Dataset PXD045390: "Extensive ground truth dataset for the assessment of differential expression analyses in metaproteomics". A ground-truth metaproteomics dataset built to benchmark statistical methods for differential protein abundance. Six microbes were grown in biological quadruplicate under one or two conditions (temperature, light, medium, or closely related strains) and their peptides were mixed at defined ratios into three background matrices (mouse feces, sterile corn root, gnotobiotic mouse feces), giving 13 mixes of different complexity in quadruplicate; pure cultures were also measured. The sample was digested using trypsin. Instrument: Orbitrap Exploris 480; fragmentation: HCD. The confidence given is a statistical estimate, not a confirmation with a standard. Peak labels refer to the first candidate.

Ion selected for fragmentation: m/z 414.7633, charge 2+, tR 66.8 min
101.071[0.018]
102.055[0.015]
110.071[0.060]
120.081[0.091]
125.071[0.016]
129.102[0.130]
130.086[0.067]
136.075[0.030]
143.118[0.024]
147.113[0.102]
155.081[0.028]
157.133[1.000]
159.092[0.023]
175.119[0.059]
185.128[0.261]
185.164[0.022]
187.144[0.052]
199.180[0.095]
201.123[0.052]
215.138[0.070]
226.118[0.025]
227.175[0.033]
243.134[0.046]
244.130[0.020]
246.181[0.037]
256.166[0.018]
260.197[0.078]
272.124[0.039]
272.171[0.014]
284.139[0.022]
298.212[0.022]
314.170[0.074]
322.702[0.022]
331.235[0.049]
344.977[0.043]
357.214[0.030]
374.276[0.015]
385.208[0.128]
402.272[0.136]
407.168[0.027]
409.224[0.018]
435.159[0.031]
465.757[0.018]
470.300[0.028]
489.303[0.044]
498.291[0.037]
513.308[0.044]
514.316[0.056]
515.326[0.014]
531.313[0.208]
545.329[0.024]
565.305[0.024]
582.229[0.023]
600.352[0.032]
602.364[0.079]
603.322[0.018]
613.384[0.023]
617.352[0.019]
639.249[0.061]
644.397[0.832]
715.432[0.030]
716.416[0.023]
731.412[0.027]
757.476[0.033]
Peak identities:
y1+: 147.11
y2+: 260.20
y3+: 331.24
y4+: 402.27
y5+: 531.31
y6+: 644.40
y6++: 322.70
y7+: 757.48
b2+: 185.13
b3+: 298.21
b5+: 498.29
y1-H2O+: 129.10
y1-NH3+: 130.09
y5-H2O+: 513.31
a2+: 157.13
a5+: 470.30
internal IL-CO: 199.18
internal LE-CO: 215.14
internal IL: 227.18
internal LE: 243.13
internal AAL: 256.17
internal EAA: 272.12
internal LEA: 314.17
internal LEAA: 385.21
immonium E: 102.06
Plausible peptides:
* AILEAALK	0.50
* IALEAALK	0.40
Precursor neutral mass: 827.512 Da